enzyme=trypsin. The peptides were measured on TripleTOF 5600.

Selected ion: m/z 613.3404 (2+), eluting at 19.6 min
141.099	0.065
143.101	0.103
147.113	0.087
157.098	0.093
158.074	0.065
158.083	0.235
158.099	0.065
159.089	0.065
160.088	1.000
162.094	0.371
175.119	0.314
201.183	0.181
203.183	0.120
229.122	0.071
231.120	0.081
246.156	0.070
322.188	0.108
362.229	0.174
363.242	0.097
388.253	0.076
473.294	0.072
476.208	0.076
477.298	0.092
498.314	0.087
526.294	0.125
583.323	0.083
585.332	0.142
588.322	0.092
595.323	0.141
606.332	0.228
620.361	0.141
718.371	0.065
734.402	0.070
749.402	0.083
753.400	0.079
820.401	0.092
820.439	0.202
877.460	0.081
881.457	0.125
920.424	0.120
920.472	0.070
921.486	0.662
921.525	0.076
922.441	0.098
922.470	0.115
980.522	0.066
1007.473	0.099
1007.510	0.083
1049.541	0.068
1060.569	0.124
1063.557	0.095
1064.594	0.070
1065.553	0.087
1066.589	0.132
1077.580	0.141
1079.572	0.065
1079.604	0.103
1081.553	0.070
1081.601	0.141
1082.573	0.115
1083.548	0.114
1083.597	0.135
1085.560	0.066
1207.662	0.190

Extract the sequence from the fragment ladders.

Precursor m/z = 613.3404, charge = 2+, neutral mass = 1224.666 Da.

Starting from water plus a proton (19.018), the y series reads from the C-terminus:
y1 175.119: +156.101 = R
y2 246.156: +71.037 = A
y? 620.361: +374.205 = a stretch of undetermined residues
y? 749.402: +129.041 = E
y? 820.439: +71.037 = A
Mass difference, last y ion to MH+: 405.23 = T with the terminal +304.21

The b-ion series, read from the N-terminus, with a start of 1.007 (one proton):
b2 477.298: +476.291 = a gap consistent with A + T, after taking off the terminal +304.21
b3 606.332: +129.034 = E
b4 753.400: +147.068 = F
b5 881.457: +128.057 = Q
b6 980.522: +99.065 = V
Last b ion to MH+ minus water: 227.14 = a gap consistent with A + R, or L/I + N, or Q + V

matched_peptide = (itraq8)-TAEFQVAR; calculated_mass = 1224.677 Da.

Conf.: very high
Peak identities:
175.119	y1 +R
246.156	y2 +A
620.361	y5 +FQV
749.402	y6 +E
820.439	y7 +A
477.298	b2 +(itraq8)-TA
606.332	b3 +E
753.400	b4 +F
881.457	b5 +Q
980.522	b6 +V
588.322	b3-H2O